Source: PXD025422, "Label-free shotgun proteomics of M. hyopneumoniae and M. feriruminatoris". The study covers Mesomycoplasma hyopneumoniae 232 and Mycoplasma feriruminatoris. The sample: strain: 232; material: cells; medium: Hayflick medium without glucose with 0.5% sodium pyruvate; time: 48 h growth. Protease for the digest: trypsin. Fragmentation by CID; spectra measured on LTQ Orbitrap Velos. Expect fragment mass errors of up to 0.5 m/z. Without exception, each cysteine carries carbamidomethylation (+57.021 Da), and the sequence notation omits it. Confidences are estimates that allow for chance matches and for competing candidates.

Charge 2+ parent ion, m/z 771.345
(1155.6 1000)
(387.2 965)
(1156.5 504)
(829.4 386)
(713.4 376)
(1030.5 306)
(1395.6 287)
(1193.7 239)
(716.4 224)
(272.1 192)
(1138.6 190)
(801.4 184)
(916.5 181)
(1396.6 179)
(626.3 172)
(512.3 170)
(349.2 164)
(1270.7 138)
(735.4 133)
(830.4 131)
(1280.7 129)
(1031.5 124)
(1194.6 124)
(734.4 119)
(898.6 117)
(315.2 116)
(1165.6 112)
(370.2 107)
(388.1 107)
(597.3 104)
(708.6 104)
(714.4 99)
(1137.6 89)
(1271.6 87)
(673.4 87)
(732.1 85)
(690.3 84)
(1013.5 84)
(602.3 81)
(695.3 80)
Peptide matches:
1. RDN(+0.98)NTNLSNYSDK - 98%
PTMs: deamidation on N3; Molecular formula: C61H96N20O27; Matched intensity: 90%; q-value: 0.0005; Protein: Uncharacterized protein (mhp493, Q600G2); Neutral mass: 1540.675 Da
Labelled peaks:
y3	349.2
y4	512.3
y5	626.3
y6	713.4
y10	1155.6
y11	1270.7
b2	272.1
b3	387.2
b5	602.3
b6	716.4
b7	829.4
b8	916.5
b9	1030.5
b10	1193.7
b10^2+	597.3
b11	1280.7
b12	1395.6
y6-18	695.3
y10-18	1137.6
y10-17	1138.6
b3-17	370.2
b8-18	898.6
b9-17	1013.5
a7	801.4
b3 M+1	388.1
y6 M+1	714.4
b7 M+1	830.4
b9 M+1	1031.5
y10 M+1	1156.5
b10 M+1	1194.6
y11 M+1	1271.6
b12 M+1	1396.6